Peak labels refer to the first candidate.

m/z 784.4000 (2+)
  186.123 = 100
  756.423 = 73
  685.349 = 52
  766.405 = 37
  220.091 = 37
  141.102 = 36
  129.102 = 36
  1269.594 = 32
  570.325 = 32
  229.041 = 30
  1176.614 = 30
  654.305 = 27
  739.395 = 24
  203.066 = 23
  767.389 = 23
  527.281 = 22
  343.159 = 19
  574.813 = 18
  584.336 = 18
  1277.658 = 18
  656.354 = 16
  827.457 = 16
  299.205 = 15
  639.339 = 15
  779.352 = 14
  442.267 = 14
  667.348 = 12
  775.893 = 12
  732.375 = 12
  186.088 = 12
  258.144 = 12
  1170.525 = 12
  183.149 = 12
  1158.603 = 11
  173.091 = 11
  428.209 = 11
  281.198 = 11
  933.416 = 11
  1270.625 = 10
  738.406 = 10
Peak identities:
203.066  y2-NH3+
220.091  y2+
281.198  b2-H2O+
299.205  b2+
584.336  b5+
639.339  b11++
775.893  parent-NH3++
827.457  b7+
1158.603  b10-H2O+
1170.525  y11+
1176.614  b10+
1269.594  y12+
1277.658  b11+
Likeliest peptide: K(+57.02)IVADKDYSVTANS (0.45) / (+57.02)-KIVADKDYSVTANS (0.40)
Positional isomers that this scan does not fully resolve.
From protein: L-lactate dehydrogenase B chain (LDHB, P07195)

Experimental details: Sampled organism(s): Homo sapiens. Peptides were generated by digestion with Lys-N. Note that the data were acquired on Orbitrap Eclipse with HCD fragmentation.